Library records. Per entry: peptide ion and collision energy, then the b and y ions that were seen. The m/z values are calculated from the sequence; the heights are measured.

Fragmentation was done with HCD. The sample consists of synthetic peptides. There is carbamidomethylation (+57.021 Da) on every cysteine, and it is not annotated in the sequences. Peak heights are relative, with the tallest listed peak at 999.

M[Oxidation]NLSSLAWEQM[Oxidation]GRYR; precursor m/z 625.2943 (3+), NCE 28
175.119 Th, 20 = y1+
262.086 Th, 290 = b2+
375.170 Th, 200 = b3+
413.703 Th, 30 = y6++
462.202 Th, 20 = b4+
478.224 Th, 30 = y7++
571.264 Th, 80 = y8++
606.783 Th, 200 = y9++
663.325 Th, 110 = y10++
698.340 Th, 20 = y5+
706.841 Th, 340 = y11++
750.357 Th, 999 = y12++
806.899 Th, 450 = y13++
863.920 Th, 130 = y14++

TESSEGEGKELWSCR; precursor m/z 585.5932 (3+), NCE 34
175.119 Th, 440 = y1+
231.098 Th, 629 = b2+
318.130 Th, 130 = b3+
335.150 Th, 60 = y2+
422.182 Th, 450 = y3+
489.745 Th, 60 = y7++
518.256 Th, 170 = y8++
582.777 Th, 110 = y9++
608.261 Th, 539 = y4+
611.288 Th, 460 = y10++
667.299 Th, 180 = b12++
675.809 Th, 190 = y11++
719.325 Th, 320 = y12++
721.345 Th, 500 = y5+
762.841 Th, 999 = y13++
827.362 Th, 80 = y14++
850.388 Th, 649 = y6+
978.483 Th, 110 = y7+
1035.504 Th, 390 = y8+
1221.568 Th, 140 = y10+

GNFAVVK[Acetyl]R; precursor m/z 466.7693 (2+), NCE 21
172.072 Th, 380 = b2+
175.119 Th, 80 = y1+
272.184 Th, 30 = y4++
307.703 Th, 10 = y5++
319.140 Th, 400 = b3+
345.224 Th, 150 = y2+
381.237 Th, 350 = y6++
390.177 Th, 240 = b4+
438.259 Th, 20 = y7++
444.293 Th, 799 = y3+
489.246 Th, 120 = b5+
543.361 Th, 999 = y4+
588.314 Th, 20 = b6+
614.398 Th, 839 = y5+
758.420 Th, 10 = b7+
761.467 Th, 290 = y6+

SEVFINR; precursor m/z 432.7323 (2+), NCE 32
175.119 Th, 679 = y1+
217.082 Th, 799 = b2+
289.162 Th, 150 = y2+
316.150 Th, 80 = b3+
402.246 Th, 430 = y3+
549.314 Th, 999 = y4+
648.383 Th, 969 = y5+
777.425 Th, 30 = y6+

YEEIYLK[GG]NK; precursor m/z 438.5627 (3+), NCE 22
147.113 Th, 50 = y1+
252.150 Th, 30 = y3++
261.156 Th, 460 = y2+
293.113 Th, 310 = b2+
308.692 Th, 110 = y4++
390.224 Th, 70 = y5++
422.156 Th, 410 = b3+
446.766 Th, 40 = y6++
503.294 Th, 999 = y3+
511.287 Th, 60 = y7++
527.266 Th, 10 = b7++
535.240 Th, 470 = b4+
575.809 Th, 30 = y8++
616.378 Th, 500 = y4+
698.303 Th, 330 = b5+
779.441 Th, 200 = y5+
811.387 Th, 40 = b6+
892.525 Th, 30 = y6+

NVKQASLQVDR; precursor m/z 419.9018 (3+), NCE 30
175.119 Th, 739 = y1+
195.111 Th, 20 = y3++
214.119 Th, 90 = b2+
290.146 Th, 200 = y2+
389.214 Th, 719 = y3+
470.272 Th, 80 = b4+
517.273 Th, 999 = y4+
522.793 Th, 110 = y9++
541.309 Th, 90 = b5+
628.341 Th, 130 = b6+
630.357 Th, 200 = y5+
717.389 Th, 100 = y6+
788.426 Th, 100 = y7+
916.485 Th, 50 = y8+

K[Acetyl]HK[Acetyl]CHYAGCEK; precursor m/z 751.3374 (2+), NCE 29
276.155 Th, 190 = y2+
308.172 Th, 999 = b2+
478.277 Th, 410 = b3+
493.208 Th, 480 = y4+
564.245 Th, 210 = y5+
666.285 Th, 949 = y10++
678.285 Th, 849 = b10++
727.308 Th, 200 = y6+
775.367 Th, 180 = b5+
864.367 Th, 120 = y7+
938.430 Th, 210 = b6+
1009.467 Th, 160 = b7+
1024.397 Th, 410 = y8+
1194.503 Th, 719 = y9+
1355.562 Th, 120 = b10+

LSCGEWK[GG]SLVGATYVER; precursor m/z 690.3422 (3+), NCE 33
175.119 Th, 120 = y1+
201.123 Th, 200 = b2+
304.162 Th, 30 = y2+
403.230 Th, 40 = y3+
547.218 Th, 40 = b5+
566.293 Th, 140 = y4+
667.341 Th, 150 = y5+
733.297 Th, 60 = b6+
738.378 Th, 160 = y6+
795.400 Th, 999 = y7+
894.468 Th, 410 = y8+
975.435 Th, 30 = b7+
1007.552 Th, 60 = y9+
1062.467 Th, 50 = b8+
1094.584 Th, 170 = y10+
1175.551 Th, 40 = b9+
1336.722 Th, 20 = y11+

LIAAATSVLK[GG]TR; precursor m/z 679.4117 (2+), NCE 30
175.119 Th, 80 = y1+
227.175 Th, 619 = b2+
276.167 Th, 140 = y2+
298.213 Th, 440 = b3+
369.250 Th, 200 = b4+
440.287 Th, 90 = b5+
459.772 Th, 40 = y7++
495.291 Th, 40 = y8++
518.305 Th, 250 = y3+
541.334 Th, 40 = b6+
566.328 Th, 110 = y10++
631.389 Th, 480 = y4+
730.457 Th, 320 = y5+
817.489 Th, 679 = y6+
918.537 Th, 999 = y7+
989.574 Th, 759 = y8+
1060.611 Th, 470 = y9+
1131.648 Th, 949 = y10+

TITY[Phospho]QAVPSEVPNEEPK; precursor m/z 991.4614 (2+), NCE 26
244.166 Th, 20 = y2+
559.216 Th, 20 = b4+
687.275 Th, 30 = b5+
713.346 Th, 140 = y6+
758.312 Th, 100 = b6+
812.415 Th, 40 = y7+
857.380 Th, 140 = b7+
1028.490 Th, 20 = y9+
1125.542 Th, 999 = y10+
1224.611 Th, 100 = y11+
1269.576 Th, 20 = b11+
1295.648 Th, 70 = y12+
1423.706 Th, 10 = y13+